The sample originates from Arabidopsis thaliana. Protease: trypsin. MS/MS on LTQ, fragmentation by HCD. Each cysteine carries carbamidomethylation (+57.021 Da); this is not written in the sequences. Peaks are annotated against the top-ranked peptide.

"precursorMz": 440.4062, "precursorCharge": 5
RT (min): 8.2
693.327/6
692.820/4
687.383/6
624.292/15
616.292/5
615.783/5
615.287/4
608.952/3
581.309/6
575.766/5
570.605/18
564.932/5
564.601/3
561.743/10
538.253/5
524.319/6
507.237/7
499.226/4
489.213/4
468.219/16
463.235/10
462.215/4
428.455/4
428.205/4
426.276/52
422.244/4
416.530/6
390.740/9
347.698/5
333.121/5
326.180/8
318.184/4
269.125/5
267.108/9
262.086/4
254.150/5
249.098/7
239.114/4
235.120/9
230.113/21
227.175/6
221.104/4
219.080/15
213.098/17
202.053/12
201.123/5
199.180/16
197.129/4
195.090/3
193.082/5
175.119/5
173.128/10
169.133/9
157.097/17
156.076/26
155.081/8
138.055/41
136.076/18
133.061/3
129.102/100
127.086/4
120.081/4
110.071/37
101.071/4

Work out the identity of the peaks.
156.076,y1
213.098,y2
326.180,y3
463.235,y4
507.237,y10 2+
575.766,y11 2+
624.292,y12 2+
416.530,y12 3+
692.820,y13 2+
462.215,y13 3+
538.253,y15 3+
570.605,y16 3+
157.097,b2
489.213,b5
615.783,y12-NH3 2+
129.102,a2
169.133,int(PV-CO)
197.129,int(PV)
219.080,int(AM(ox))
235.120,int(HP)
239.114,int(EH-CO)
249.098,int(EH-H2O)
262.086,int(M(ox)N)
267.108,int(EH)
333.121,int(AM(ox)N)
101.071,immonium Q
110.071,immonium H
693.327,y13 2+ iso1

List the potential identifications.
GVAM(ox)NPVEHPHGGGNHQHIGH (confidence 99%)

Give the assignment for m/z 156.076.
At m/z 156.076: y1, corresponding to the last residue (H), charge 1+.